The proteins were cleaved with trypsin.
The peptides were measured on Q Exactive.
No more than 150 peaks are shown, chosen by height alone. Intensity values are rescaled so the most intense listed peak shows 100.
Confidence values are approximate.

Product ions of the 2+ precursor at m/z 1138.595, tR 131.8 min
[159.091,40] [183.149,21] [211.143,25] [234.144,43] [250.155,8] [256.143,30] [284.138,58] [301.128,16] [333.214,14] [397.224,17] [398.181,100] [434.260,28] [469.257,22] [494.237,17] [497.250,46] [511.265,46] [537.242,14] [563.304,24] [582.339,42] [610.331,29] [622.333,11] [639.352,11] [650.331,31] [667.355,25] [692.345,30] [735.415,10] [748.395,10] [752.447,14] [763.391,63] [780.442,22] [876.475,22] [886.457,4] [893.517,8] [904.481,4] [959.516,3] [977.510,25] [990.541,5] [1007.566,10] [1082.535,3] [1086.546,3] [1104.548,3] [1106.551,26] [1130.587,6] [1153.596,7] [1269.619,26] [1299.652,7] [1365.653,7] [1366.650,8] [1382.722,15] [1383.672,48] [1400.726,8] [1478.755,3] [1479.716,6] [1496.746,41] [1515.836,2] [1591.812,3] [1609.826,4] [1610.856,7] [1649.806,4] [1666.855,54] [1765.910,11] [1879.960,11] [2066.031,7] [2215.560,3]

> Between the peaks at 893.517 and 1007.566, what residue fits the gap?
Gap of 114.049 observed, consistent with residue mass 114.043 for asparagine (N).

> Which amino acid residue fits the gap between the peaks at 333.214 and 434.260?
The residue mass of threonine (T) is 101.048, which matches the gap of 101.046.

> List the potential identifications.
LPWNVGLLNYETIAEETVSK
Match probability: 0.99
Next best: none

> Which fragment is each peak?
234.144 [y2+ +SK]; 333.214 [y3+ +V]; 434.260 [y4+ +T]; 563.304 [y5+ +E]; 692.345 [y6+ +E]; 763.391 [y7+ +A]; 876.475 [y8+ +I]; 977.510 [y9+ +T]; 1106.551 [y10+ +E]; 1269.619 [y11+ +Y]; 1383.672 [y12+ +N]; 1496.746 [y13+ +L]; 1609.826 [y14+ +L]; 1666.855 [y15+ +G]; 1765.910 [y16+ +V]; 1879.960 [y17+ +N]; 2066.031 [y18+ +W]; 211.143 [b2+ +LP]; 397.224 [b3+ +W]; 511.265 [b4+ +N]; 610.331 [b5+ +V]; 667.355 [b6+ +G]; 780.442 [b7+ +L]; 893.517 [b8+ +L]; 1007.566 [b9+ +N]; 1299.652 [b11+ +YE]; 1400.726 [b12+ +T]; 959.516 [y9-H2O+]; 1365.653 [y12-H2O+]; 1366.650 [y12-NH3+]; 1478.755 [y13-H2O+]; 1479.716 [y13-NH3+]; 1591.812 [y14-H2O+]; 1649.806 [y15-NH3+]; 494.237 [b4-NH3+]; 650.331 [b6-NH3+]; 990.541 [b9-NH3+]; 1153.596 [b10-NH3+]; 1382.722 [b12-H2O+]; 183.149 [a2+]; 582.339 [a5+]; 752.447 [a7+]; 256.143 [internal PW-CO]; 284.138 [internal PW]; 301.128 [internal WN]; 398.181 [internal PWN]; 497.250 [internal PWNV]; 159.091 [imm. W]

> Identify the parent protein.
Complement component C9 (c9, A0A1S3LT49), residues 200 to 219.

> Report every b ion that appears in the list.
b2, b3, b4, b5, b6, b7, b8, b9, b11 and b12.